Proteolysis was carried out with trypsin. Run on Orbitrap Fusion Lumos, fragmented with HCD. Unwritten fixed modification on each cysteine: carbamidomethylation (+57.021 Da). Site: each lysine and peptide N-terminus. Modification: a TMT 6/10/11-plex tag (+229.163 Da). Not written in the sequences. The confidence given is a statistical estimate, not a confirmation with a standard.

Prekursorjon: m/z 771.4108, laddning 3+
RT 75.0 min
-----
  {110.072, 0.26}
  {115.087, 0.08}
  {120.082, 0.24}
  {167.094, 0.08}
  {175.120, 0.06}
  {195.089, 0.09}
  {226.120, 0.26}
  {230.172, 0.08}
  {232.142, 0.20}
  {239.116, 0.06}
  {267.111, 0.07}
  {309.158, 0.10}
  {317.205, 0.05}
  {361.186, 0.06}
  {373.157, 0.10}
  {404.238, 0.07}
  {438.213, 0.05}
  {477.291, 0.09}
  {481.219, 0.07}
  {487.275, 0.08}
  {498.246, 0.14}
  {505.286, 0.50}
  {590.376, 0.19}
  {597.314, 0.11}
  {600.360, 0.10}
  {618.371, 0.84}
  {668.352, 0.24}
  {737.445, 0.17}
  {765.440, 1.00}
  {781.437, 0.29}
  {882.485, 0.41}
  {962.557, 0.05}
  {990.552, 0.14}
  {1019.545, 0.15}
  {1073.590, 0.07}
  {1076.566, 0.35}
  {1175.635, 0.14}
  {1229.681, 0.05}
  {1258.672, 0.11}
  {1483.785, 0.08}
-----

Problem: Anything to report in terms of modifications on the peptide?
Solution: Yes; oxidation on M8.

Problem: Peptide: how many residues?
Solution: 19 residues.

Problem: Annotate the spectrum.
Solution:
175.12 → y1+
232.14 → y2+
361.19 → y3+
498.25 → y4+
597.31 → y5+
668.35 → y6+
781.44 → y7+
882.49 → y8+
1019.55 → y9+
1076.57 → y10+
1175.64 → y11+
317.21 → b1+
404.24 → b2+
505.29 → b3+
618.37 → b4+
765.44 → b5+
990.55 → b7+
481.22 → y4-NH3+
1258.67 → y12-CH4SO+
1483.79 → y14-CH4SO+
487.28 → b3-H2O+
600.36 → b4-H2O+
1073.59 → b8-CH4SO+
1229.68 → b10-CH4SO+
477.29 → a3+
590.38 → a4+
737.45 → a5+
962.56 → a7+
167.09 → int GH-CO
195.09 → int GH
226.12 → int PQ
239.12 → int HT
267.11 → int HE
373.16 → int PQM[Oxidation]
110.07 → imm. H
120.08 → imm. F
230.17 → cleaved tag

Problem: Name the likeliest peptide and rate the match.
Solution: SSTIFPQM[Oxidation]VGHTIAVHEGR
Estimated probability: 0.99
Runners-up: n/a